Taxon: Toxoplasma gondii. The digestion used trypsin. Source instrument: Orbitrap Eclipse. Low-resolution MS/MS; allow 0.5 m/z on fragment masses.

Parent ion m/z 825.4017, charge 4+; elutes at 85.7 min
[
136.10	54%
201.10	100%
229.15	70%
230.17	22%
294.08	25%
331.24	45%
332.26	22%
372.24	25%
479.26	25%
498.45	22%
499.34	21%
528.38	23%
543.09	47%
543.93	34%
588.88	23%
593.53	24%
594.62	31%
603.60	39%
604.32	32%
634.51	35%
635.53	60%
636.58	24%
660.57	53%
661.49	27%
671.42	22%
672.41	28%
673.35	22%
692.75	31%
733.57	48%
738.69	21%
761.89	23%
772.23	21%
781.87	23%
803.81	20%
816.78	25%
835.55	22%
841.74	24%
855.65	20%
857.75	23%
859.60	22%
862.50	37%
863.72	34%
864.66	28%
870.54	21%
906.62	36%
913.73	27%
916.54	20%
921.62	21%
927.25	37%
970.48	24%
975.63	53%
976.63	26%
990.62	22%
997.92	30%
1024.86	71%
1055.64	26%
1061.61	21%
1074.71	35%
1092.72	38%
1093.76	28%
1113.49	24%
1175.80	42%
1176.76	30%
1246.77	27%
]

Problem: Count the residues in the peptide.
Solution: Peptide length = 29 residues.

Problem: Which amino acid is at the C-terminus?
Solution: Lysine, symbol K.

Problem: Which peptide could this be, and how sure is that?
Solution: VEYEAEGIDHSMIVYSDNATVLEVFDKPK (prob. 99%)

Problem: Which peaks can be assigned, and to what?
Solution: 136.10 is imm(Y) | 201.10 is a2 | 229.15 is b2 | 372.24 is y3 | 634.51 is y5 | 733.57 is y6 | 738.69 is y13(2+) | 781.87 is y14(2+) | 803.81 is y21(3+) | 862.50 is y7 | 927.25 is y25(3+) | 975.63 is y8 | 976.63 is y8 13C | 1074.71 is y9 | 1175.80 is y10 | 1176.76 is y10 13C | 1246.77 is y11

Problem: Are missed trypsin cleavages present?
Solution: Missed cleavages: none.

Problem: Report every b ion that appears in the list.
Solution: b2.